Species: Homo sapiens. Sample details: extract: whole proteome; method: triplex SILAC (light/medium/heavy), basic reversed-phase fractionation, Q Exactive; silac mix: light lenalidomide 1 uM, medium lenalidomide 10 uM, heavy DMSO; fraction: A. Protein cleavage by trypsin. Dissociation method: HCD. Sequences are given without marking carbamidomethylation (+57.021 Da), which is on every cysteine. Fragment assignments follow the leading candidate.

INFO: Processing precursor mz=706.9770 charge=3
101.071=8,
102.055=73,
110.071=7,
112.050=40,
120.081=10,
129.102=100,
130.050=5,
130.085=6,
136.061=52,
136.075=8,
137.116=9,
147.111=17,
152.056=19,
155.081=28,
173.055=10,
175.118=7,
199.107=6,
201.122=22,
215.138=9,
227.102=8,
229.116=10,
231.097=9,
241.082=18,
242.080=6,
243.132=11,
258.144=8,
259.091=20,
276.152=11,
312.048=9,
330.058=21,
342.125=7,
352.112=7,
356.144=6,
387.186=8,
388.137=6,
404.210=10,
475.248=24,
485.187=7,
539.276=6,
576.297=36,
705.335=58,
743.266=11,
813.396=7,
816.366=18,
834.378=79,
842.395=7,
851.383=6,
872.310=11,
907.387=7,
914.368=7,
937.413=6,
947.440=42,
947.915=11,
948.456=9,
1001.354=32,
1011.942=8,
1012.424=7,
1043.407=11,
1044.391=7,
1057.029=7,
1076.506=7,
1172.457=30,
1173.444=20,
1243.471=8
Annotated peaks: y_1 +K (147.111) | y_2 +E (276.152) | y_3 +Q (404.210) | y_4 +A (475.248) | y_5 +T (576.297) | y_6 +E (705.335) | y_7 +E (834.378) | y_9 +EL (1076.506) | b_7 (914.368) | b_8 +E (1043.407) | b_9 +E (1172.457) | y_1-H2O (129.102) | y_1-NH3 (130.085) | y_2-H2O (258.144) | y_3-NH3 (387.186) | y_7-H2O (816.366) | int(PEE) (356.144) | int(PEEE) (485.187) | int(PEEEEE) (743.266) | imm Q (101.071) | imm E (102.055)
Top hit: (carb)-KPEEEEEEELEETAQEK (confident)
Modified residues: carbamylation on the N-terminus | Molecular formula: C86H135N21O41 | Mass error: -1.5 ppm | Matched intensity: 49% | Observed mass: 2117.909 Da